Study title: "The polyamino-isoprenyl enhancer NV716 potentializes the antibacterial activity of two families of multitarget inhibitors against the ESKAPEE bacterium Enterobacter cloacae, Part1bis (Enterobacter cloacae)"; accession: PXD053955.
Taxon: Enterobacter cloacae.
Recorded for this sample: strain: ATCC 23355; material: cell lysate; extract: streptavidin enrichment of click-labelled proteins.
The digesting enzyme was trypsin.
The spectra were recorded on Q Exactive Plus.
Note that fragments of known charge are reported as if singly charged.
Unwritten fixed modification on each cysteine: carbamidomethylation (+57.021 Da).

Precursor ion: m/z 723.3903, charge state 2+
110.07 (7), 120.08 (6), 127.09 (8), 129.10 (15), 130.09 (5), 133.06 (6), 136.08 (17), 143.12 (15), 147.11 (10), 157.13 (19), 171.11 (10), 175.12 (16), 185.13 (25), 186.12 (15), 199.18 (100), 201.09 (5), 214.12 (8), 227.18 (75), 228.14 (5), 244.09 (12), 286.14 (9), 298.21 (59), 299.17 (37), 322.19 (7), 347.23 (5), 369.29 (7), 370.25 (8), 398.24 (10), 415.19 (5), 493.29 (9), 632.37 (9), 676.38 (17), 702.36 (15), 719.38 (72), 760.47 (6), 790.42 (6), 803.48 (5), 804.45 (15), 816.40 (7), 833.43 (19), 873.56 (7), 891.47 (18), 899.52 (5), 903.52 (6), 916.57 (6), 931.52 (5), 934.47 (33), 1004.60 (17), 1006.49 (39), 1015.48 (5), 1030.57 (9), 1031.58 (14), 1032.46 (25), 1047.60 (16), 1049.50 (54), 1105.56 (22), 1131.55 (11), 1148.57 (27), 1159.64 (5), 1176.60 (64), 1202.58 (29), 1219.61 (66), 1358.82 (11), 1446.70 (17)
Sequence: IIAVDTNPEK[+43.0058]FR (prob. 0.90)
PTMs: carbamylation on K10; Formula: C64H104N18O20; Theoretical neutral mass: 1444.7674 Da; Explained intensity: 56%; Bonds covered: 9 of 11; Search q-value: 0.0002; Residues whose order the peaks leave open: P8-E9
Identified fragments:
* 120.08 = imm F
* 143.12 = int(AV-CO)
* 157.13 = int(IA-CO)
* 171.11 = int(AV)
* 175.12 = y1
* 185.13 = int(IA)
* 199.18 = a2
* 227.18 = b2
* 286.14 = int(AVD)
* 298.21 = b3
* 322.19 = y2
* 493.29 = y3
* 702.36 = y5-NH3
* 719.38 = y5
* 816.40 = y6-NH3
* 833.43 = y6
* 934.47 = y7
* 1049.50 = y8
* 1131.55 = y9-NH3
* 1148.57 = y9
* 1202.58 = y10-NH3
* 1219.61 = y10